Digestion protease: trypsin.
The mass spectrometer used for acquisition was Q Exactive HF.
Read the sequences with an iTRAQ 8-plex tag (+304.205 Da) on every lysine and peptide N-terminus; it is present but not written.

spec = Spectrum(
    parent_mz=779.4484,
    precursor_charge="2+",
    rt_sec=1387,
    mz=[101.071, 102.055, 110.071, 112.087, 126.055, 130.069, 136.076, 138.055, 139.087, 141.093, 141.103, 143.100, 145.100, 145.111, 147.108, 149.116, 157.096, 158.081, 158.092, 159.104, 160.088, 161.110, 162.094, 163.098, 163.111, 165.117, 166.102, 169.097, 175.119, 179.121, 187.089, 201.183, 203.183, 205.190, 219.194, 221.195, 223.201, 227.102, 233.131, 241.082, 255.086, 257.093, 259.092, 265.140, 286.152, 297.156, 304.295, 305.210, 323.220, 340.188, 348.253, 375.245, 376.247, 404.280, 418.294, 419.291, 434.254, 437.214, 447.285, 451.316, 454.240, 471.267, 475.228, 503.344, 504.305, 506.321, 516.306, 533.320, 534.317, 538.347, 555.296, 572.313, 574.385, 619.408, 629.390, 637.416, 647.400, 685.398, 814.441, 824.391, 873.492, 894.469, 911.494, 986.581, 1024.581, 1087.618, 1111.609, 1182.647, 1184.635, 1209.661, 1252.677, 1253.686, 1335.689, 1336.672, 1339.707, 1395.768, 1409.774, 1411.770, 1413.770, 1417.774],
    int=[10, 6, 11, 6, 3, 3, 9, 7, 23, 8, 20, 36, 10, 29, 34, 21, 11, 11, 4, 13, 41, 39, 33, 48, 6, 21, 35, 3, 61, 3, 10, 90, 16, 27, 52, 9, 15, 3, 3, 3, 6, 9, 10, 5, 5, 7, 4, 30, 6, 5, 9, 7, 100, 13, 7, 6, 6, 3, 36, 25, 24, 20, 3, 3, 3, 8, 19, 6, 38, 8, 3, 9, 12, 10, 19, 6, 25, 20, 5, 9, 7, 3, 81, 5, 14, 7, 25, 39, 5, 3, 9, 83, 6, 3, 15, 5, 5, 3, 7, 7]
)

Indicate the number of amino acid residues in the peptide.
Length: 12 residues.

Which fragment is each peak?
101.071  imm(Q)
102.055  imm(E)
112.087  imm(R-NH3)
158.092  y1-NH3
175.119  y1
286.152  y2-NH3
297.156  internal PAQ
305.210  whole tag
340.188  internal LPE
348.253  a1
376.247  b1
419.291  a2
447.285  b2
454.240  y4-NH3
471.267  y4
506.321  a3
516.306  b3-H2O
534.317  b3
572.313  y5
619.408  a4
629.390  b4-H2O
647.400  b4
685.398  y6
814.441  y7
873.492  b6
894.469  y8-NH3
911.494  y8
986.581  b7
1024.581  y9
1087.618  b8
1111.609  y10
1182.647  y11

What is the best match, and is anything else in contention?
AASLPELTPAQR - almost certain, 99%